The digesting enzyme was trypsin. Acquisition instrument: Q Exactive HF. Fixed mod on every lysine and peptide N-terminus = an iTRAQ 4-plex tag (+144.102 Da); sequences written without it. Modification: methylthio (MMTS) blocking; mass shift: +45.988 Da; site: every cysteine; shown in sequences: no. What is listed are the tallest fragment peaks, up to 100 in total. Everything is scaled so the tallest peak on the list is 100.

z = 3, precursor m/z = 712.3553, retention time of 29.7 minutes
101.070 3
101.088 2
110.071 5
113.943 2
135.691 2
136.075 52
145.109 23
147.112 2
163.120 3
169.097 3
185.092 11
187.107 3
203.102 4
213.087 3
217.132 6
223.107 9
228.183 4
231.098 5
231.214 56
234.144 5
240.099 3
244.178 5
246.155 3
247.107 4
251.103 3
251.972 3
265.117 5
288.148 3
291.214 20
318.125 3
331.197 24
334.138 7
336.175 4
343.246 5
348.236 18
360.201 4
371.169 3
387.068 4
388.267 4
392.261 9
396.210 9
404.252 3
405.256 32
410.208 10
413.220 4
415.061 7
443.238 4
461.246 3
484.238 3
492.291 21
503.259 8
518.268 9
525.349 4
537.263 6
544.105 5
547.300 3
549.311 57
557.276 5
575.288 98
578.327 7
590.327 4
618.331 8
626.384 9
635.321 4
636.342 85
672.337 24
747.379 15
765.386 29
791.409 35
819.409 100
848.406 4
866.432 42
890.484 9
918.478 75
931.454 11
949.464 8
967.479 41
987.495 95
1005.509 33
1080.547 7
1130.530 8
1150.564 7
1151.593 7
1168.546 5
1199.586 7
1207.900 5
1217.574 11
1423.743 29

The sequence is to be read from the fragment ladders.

The 3+ precursor at m/z 712.3553 corresponds to a neutral mass of 2134.044 Da.

y ladder, starting at 19.018 for water plus a proton, read from the C-terminus:
y1 291.214: +272.196 = K(+144.10)
y2 348.236: +57.022 = G
y3 405.256: +57.020 = G
y4 492.291: +87.035 = S
y5 549.311: +57.020 = G
y6 636.342: +87.031 = S
y7 765.386: +129.044 = E
y8 866.432: +101.046 = T
y9 967.479: +101.047 = T
y11 1217.574: +250.095 = a gap consistent with S + Y
Going from the last y ion to the whole peptide (MH+): 917.48 = a gap (residues unknown)

b ions read from the N-terminal end; the starting point is a proton (1.007):
b1 246.155: +245.148 = T with the terminal +144.10
b? 360.201: +114.046 = a gap consistent with N, or G + G
b? 461.246: +101.045 = T
b? 518.268: +57.022 = G
b? 575.288: +57.020 = G
b? 672.337: +97.049 = P
b? 819.409: +147.072 = F
b? 918.478: +99.069 = V
b? 1005.509: +87.031 = S

Across the two ladders, b 1005.509 to the complement of y 967.479: 163.07 = Y

Combined: T<114.046>TGGPFVSYTTESGSGGK. These steps give only the mass of each gap.

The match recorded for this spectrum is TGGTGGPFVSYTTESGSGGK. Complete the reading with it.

- GG: calculated 114.043, observed 114.046
Calculated mass 2134.042 Da; observed 2134.044 Da.

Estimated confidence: near certain, 99%
Assigned peaks: 291.21 is y1, 348.24 is y2, 405.26 is y3, 492.29 is y4, 549.31 is y5, 636.34 is y6, 765.39 is y7, 866.43 is y8, 967.48 is y9, 484.24 is y9++, 1217.57 is y11, 246.16 is b1, 360.20 is b3, 461.25 is b4, 518.27 is b5, 575.29 is b6, 672.34 is b7, 819.41 is b8, 918.48 is b9, 1005.51 is b10, 618.33 is y6-H2O, 747.38 is y7-H2O, 949.46 is y9-H2O, 443.24 is b4-H2O, 557.28 is b6-H2O, 987.50 is b10-H2O, 1150.56 is b11-H2O, 890.48 is a9, 169.10 is internal VS-H2O, 185.09 is internal TT-H2O, 187.11 is internal VS, 203.10 is internal TT, 213.09 is internal TE-H2O, 223.11 is internal SY-CO, 231.10 is internal TE, 247.11 is internal YT-H2O, 251.10 is internal SY, 265.12 is internal YT, 136.08 is imm Y, 145.11 is tag ion